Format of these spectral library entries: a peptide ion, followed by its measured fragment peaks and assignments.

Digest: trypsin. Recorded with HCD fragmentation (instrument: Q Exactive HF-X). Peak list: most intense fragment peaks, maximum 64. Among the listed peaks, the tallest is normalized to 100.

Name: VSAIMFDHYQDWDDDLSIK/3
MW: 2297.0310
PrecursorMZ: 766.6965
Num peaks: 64
110.073 19 imm H
120.083 20 imm F
129.104 28 y1-H2O
130.088 26 y1-NH3
136.078 23 imm Y
147.115 66 y1
157.099 47
157.136 31
159.115 65 a2
169.100 58 b2-H2O
183.152 13
185.095 63
185.167 14
187.110 57 b2
199.183 34
227.179 32
229.122 15 DL internal
240.138 100 b3-H2O
258.149 47 b3
260.200 30 y2
272.164 17 SAI internal
276.162 15
298.180 26
326.176 13
343.239 24 a4
347.233 30 y3
371.233 13 b4
394.148 18 MFD internal
413.210 40
460.320 28 y4
476.277 17
514.260 14
575.355 18 y5
577.329 32
596.800 17
605.808 13
676.400 29
690.380 17 y6
723.400 25
757.912 24
768.349 18
805.409 21 y7
825.372 18 y13++
862.487 15
890.542 35
898.902 25 y14++
899.404 31 y14++ iso1
913.511 20
964.428 71 y15++
977.511 50
991.487 22 y8
1019.578 29
1020.967 25 y16++
1056.489 34 y17++
1093.531 13
1100.006 40 y18++
1106.519 19 y9
1120.625 36
1121.667 13
1192.595 16
1234.571 15 y10
1235.651 78
1348.744 26
1397.637 20 y11
P(correct): 0.99